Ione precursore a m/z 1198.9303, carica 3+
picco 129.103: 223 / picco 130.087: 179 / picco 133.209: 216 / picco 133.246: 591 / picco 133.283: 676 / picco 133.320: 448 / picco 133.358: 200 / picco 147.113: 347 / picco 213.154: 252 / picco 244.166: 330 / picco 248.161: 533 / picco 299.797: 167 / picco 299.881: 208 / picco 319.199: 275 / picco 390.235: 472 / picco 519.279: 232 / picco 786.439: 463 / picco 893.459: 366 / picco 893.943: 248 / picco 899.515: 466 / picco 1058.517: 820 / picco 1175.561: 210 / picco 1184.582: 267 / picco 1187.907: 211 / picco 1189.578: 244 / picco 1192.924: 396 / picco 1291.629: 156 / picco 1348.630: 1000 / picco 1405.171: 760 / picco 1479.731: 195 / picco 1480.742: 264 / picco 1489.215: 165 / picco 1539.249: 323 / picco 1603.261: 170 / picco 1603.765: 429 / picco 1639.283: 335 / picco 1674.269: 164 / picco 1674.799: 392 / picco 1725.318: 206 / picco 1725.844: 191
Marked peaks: 129.10 [y_1-18] | 130.09 [y_1-17] | 147.11 [y_1] | 248.16 [y_2] | 319.20 [y_3] | 390.24 [y_4] | 519.28 [y_5] | 786.44 [y_8] | 893.46 [b_15^2] | 899.52 [y_9] | 1058.52 [b_18^2] | 1175.56 [b_10] | 1192.92 [prec-18^3] | 1348.63 [b_23^2] | 1405.17 [b_24^2] | 1489.22 [b_26^2] | 1603.26 [b_28^2] | 1603.77 [b_28^2 isotope]
Proposed sequence: AAMRETWLSENQRLVSQDNFGFDLPAVEAATK
Confidence: high, 90%
Formula: C157H244N44O51S
Mass error: +3.3 ppm
Cleavages seen: 11 of 31
Order not fixed by the main ion series: A1-E10, N11-V15, S16-D18, N19-D23, P25-A26

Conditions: Sample source (organism): Mus musculus. Sample details: strain: C57BL/10J; extract: SDS lysate, MED FASP LysC and trypsin digest. The sample was digested using trypsin. Acquisition details: instrument Q Exactive HF, fragmentation HCD.